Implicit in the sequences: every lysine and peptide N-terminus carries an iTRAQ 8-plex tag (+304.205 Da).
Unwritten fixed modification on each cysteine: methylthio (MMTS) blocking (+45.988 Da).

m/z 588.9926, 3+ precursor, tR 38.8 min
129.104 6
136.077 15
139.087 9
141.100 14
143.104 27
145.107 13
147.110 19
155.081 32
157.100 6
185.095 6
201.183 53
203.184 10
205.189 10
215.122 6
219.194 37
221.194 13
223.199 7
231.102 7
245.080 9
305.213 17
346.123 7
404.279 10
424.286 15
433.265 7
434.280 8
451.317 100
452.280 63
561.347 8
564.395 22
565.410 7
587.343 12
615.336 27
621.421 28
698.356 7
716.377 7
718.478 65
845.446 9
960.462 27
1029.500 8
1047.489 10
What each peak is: immonium Y = 136.077; internal-PG = 155.081; tag ion = 305.213; internal-TED = 346.123; a1 = 424.286; y1 = 451.317; b1 = 452.280; y2 = 564.395; a2 = 587.343; b2 = 615.336; y3 = 621.421; y4 = 718.478; b4 = 845.446; b5 = 960.462; b6-18 = 1029.500; b6 = 1047.489
Interpretation: FYTEDSPGLK 99%
Modifications: only the fixed ones
Calculated mass: 1763.9555 Da
Error: +0.3 ppm
Intensity explained: 60%
Cleavages seen: 8 of 9
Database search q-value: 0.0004
Protein: Protein transport protein Sec61 subunit beta (SEC61B, P60468)
Residues: 58-67
Taxon: Homo sapiens

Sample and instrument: This one is from Homo sapiens. The sample: strain: Calu-3; material: cells. The protease used was trypsin. The instrument in this experiment was TripleTOF 5600.